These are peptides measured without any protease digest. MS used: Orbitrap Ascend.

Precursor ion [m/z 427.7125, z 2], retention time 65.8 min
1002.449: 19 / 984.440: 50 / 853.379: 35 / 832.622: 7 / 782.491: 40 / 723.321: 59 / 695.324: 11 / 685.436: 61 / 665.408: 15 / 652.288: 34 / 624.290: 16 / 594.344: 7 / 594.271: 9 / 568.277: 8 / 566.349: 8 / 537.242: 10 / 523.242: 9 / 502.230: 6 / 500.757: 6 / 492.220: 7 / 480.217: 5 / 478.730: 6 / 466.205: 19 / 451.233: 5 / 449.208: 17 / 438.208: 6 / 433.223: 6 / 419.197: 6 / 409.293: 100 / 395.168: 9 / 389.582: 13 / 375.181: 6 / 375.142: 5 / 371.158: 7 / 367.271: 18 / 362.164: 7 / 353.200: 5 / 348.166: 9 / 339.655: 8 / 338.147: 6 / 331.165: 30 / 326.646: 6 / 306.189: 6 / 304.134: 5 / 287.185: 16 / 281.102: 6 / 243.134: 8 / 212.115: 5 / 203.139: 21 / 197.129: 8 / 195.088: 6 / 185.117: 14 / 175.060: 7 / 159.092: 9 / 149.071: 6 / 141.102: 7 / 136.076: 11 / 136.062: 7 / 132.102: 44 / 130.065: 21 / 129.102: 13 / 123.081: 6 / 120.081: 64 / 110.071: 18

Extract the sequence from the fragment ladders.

Precursor neutral mass is 853.410 Da (m/z 427.7125, charge state 2+).

b ladder (N-terminus first), start = proton (1.007):
b? 338.147: +337.140 = a gap, left open
b? 395.168: +57.021 = G
b? 466.205: +71.037 = A
b? 652.288: +186.083 = W
b? 723.321: +71.033 = A
Interval from the last b ion to the full peptide (MH+ less H2O): 113.09 = L/I

So far the sequence reads (337.140 Da)GAWAL, with masses in place of the unread parts. L = Leu or Ile.

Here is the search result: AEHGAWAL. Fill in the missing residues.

- AEH: calculated 337.139, observed 337.140
The whole peptide comes to 853.408 Da, against 853.410 measured.

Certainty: 95%
Ion assignments: 110.071 is immonium H, 132.102 is y(1), 159.092 is immonium W, 203.139 is y(2), 326.646 is b(6)²⁺, 338.147 is b(3), 362.164 is b(7)²⁺, 395.168 is b(4), 419.197 is precursor-NH3²⁺, 438.208 is a(5), 466.205 is b(5), 624.290 is a(6), 652.288 is b(6), 695.324 is a(7), 723.321 is b(7)